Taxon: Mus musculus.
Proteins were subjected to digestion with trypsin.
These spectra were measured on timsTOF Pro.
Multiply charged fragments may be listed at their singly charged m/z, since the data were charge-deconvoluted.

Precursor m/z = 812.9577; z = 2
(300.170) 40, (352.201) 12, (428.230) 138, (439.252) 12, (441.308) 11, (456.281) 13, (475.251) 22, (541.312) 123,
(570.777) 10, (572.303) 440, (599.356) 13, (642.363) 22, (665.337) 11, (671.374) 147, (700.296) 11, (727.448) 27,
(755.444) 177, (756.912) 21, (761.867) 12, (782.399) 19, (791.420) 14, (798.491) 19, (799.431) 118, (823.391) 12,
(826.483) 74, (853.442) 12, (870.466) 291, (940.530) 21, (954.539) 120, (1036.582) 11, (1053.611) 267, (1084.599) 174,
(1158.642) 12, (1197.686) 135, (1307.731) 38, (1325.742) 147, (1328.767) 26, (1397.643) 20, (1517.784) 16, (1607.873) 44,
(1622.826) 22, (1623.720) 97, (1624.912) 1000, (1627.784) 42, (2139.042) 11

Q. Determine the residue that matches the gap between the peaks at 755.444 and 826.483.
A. The spacing comes out at 71.039. That corresponds to alanine (A), residue mass 71.037.

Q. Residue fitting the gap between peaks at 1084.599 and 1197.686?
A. The gap amounts to 113.087; the matching residue is leucine or isoleucine (L/I) at residue mass 113.084.

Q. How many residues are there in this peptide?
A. 13 residues.

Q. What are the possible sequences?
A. IWQLK(+86.04)AQVPAEQK
Est. probability: 90%

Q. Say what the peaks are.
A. b2 300.17 | b3 428.23 | QLK(+86.04) internal 456.28 | y4 475.25 | b4 541.31 | y5 572.30 | WQLK(+86.04) internal 642.36 | y6 671.37 | a5 727.45 | b5 755.44 | y7-17 782.40 | a6 798.49 | y7 799.43 | b6 826.48 | y8-17 853.44 | y8 870.47 | b7 954.54 | b8-17 1036.58 | b8 1053.61 | y9 1084.60 | y10 1197.69 | y11-18 1307.73 | y11 1325.74 | precursor 1624.91

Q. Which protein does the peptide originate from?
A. Sulfite oxidase, mitochondrial (Suox, Q8R086), residues 491 to 503.

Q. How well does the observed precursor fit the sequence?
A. Using the theoretical m/z of 812.9565, one obtains an error of +1.5 ppm.